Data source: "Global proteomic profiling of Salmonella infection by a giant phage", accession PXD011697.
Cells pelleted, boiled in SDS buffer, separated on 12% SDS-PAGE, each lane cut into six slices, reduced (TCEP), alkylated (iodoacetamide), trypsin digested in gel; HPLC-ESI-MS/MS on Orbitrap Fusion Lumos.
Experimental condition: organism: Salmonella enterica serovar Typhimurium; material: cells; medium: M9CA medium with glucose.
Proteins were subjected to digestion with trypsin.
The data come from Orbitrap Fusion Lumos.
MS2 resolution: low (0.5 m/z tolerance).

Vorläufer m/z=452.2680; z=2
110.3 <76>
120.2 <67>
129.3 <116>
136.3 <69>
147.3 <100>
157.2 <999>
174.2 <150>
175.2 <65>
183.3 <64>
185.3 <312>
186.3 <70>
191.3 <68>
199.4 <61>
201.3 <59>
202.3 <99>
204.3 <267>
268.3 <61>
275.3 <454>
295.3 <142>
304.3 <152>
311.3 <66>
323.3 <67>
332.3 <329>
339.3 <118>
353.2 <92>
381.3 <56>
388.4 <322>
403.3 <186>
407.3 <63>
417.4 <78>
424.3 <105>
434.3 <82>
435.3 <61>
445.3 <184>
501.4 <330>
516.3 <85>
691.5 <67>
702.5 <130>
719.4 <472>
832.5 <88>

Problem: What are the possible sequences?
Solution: ALW(diox)LLAGK
Estimated probability: 90%
Not ruled out: nothing close

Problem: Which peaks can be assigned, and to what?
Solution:
157.2 a2
719.4 y6
275.3 y3
501.4 y5
388.4 y4
185.3 b2
204.3 y2
403.3 b3
702.5 y6-NH3
147.3 y1
832.5 y7
516.3 b4

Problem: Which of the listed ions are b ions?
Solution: b2, b3 and b4.

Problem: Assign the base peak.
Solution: The ion a2 gives the peak at m/z 157.2; it corresponds to the first 2 residues (AL), charge 1+, minus CO.

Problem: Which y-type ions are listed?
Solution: y1, y2, y3, y4, y5, y6 and y7.